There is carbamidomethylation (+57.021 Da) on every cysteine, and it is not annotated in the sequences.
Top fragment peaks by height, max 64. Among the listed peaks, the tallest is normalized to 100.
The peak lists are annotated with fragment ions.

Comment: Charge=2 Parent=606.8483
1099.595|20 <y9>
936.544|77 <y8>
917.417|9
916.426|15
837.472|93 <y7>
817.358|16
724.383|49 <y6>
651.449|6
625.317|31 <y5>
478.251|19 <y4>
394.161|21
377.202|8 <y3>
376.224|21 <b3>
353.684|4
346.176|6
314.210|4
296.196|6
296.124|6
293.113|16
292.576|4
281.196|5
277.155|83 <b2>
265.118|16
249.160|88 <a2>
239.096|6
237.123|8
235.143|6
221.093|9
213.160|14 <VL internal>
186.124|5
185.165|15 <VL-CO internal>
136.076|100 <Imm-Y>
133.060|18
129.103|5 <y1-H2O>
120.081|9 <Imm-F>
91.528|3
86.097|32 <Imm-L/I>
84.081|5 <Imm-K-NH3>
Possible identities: {"LYVLVFTTEK": "confident, 99%"}
Monoisotopic mass: 1211.6802 Da

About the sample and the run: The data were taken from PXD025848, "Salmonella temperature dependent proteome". The sample derives from Salmonella enterica subsp. enterica serovar Typhimurium str. 14028S. Experimental condition: strain: 14028s (NCTC 12023); genotype: wild type; material: whole cell lysate; treatment: growth temperature 20 °C; medium: LB medium. For digestion, trypsin was used. Run on Q Exactive.